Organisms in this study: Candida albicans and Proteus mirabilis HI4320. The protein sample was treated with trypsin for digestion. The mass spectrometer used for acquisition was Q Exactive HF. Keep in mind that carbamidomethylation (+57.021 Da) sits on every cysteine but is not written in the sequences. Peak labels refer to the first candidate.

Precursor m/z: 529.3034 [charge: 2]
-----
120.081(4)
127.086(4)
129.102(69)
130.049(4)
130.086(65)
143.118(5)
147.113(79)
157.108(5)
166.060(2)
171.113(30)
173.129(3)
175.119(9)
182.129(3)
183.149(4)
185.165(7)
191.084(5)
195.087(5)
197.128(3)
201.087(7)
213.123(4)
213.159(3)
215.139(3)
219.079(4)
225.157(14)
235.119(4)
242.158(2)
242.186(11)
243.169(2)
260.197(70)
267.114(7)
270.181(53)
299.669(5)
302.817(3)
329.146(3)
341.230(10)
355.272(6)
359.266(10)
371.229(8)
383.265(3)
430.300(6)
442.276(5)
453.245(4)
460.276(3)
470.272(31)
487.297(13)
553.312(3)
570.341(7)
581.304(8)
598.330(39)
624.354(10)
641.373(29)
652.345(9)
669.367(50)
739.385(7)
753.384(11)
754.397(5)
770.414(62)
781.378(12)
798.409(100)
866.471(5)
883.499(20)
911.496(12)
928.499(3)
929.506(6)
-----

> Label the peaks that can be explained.
129.102 -> y1-H2O; 130.086 -> y1-NH3; 147.113 -> y1; 201.087 -> int(AE); 242.186 -> y2-H2O; 243.169 -> y2-NH3; 260.197 -> y2; 299.669 -> b5²⁺; 329.146 -> int(AEQ); 341.230 -> b3; 371.229 -> y3-H2O; 442.276 -> a4; 453.245 -> b4-NH3; 460.276 -> y4; 470.272 -> b4; 581.304 -> b5-NH3; 598.330 -> b5; 641.373 -> a6; 652.345 -> b6-NH3; 669.367 -> b6; 770.414 -> a7; 781.378 -> b7-NH3; 798.409 -> b7; 883.499 -> a8; 911.496 -> b8

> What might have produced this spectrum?
* RIAEQAELK	firm, 99%